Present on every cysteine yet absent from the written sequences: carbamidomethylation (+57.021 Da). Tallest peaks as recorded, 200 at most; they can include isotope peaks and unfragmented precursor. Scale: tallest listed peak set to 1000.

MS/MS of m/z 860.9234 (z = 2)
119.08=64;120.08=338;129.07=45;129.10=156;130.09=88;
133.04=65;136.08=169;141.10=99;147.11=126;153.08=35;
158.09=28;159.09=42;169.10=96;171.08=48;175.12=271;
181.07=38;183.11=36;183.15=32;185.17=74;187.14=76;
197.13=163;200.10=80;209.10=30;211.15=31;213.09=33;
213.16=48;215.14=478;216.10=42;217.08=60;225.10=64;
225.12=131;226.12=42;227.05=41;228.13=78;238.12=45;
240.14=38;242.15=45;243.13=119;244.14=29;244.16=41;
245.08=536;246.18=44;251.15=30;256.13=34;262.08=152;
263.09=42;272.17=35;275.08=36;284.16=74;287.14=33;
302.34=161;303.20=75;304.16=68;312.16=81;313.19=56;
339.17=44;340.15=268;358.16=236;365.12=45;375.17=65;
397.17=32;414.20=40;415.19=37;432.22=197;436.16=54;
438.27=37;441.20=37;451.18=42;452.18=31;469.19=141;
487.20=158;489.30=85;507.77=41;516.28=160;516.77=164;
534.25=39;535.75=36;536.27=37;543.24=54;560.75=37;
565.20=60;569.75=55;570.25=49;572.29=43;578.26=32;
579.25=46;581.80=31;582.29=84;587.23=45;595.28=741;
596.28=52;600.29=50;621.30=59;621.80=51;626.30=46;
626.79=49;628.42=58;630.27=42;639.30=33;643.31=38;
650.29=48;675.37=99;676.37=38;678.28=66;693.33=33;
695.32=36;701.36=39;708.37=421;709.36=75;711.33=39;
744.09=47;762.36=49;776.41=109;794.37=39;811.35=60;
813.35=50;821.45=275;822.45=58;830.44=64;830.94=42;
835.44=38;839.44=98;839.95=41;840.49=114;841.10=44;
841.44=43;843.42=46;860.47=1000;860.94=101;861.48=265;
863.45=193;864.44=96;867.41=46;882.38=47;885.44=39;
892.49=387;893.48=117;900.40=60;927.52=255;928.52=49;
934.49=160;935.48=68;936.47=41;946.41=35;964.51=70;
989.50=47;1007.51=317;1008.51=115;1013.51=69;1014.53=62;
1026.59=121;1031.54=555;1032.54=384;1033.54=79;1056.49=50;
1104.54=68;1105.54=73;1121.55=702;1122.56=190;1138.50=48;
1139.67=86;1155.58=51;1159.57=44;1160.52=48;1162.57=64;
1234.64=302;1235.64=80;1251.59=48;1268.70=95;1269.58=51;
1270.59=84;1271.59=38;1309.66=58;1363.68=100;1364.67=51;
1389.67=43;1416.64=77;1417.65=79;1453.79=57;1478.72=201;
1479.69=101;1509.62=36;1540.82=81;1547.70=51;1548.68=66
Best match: EIDELNDALIYQER (99%)
Chemical formula: C74H117N19O28 | Calculated mass: 1719.8315 Da | Error: +0.4 ppm | Explained intensity: 40% | Bonds covered: 12 of 13 | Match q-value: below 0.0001 | Organism: Giardia duodenalis | Precursor neutral mass: 1719.832 Da
Assignments: 595.28 = y4, 1121.55 = y9, 245.08 = int. DE, 215.14 = a2, 708.37 = y5, 892.49 = y7, 1007.51 = y8, 1234.64 = y10, 821.45 = y6, 175.12 = y1, 340.15 = b3-H2O, 358.16 = b3, 1478.72 = y12, 432.22 = y3, 1122.56 = y9 isotope, 136.08 = immonium Y, 487.20 = b4, 469.19 = b4-H2O, 225.12 = b2-H2O, 243.13 = b2, 1008.51 = y8 isotope, 1363.68 = y11, 582.29 = b5-H2O, 1235.64 = y10 isotope, 228.13 = int. LN, 1105.54 = y9-NH3 isotope, 304.16 = y2, 1104.54 = y9-NH3, 900.40 = b8, 811.35 = b7-H2O, 217.08 = int. DE-CO, 822.45 = y6 isotope, 600.29 = b5, 882.38 = b8-H2O, 989.50 = y8-H2O, 572.29 = a5, 414.20 = y3-H2O, 534.25 = int. IYQE, 415.19 = y3-NH3, 287.14 = y2-NH3, 578.26 = y4-NH3, 244.14 = b2 isotope, 158.09 = y1-NH3
Likely interfering peptide: TCLQVGDHGSTLFMPASTGESVGVK (3+), giving 147.11 = y1, 246.18 = y2, 262.08 = b2, 303.20 = y3, 375.17 = b3, 489.30 = y5, 675.37 = y7, 776.41 = y8, 863.45 = y9, 934.49 = y10, 1031.54 = y11, 1309.66 = y13, 1547.70 = b14

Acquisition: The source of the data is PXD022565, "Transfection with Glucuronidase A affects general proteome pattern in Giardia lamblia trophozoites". The sample derives from Giardia duodenalis assemblage B. Conditions of this sample: strain: WBC6; material: trophozoites; genotype: wild type (untransfected); medium: modified TYI-S-33. The protein sample was treated with trypsin for digestion. Instrument and fragmentation method: Q Exactive HF, HCD.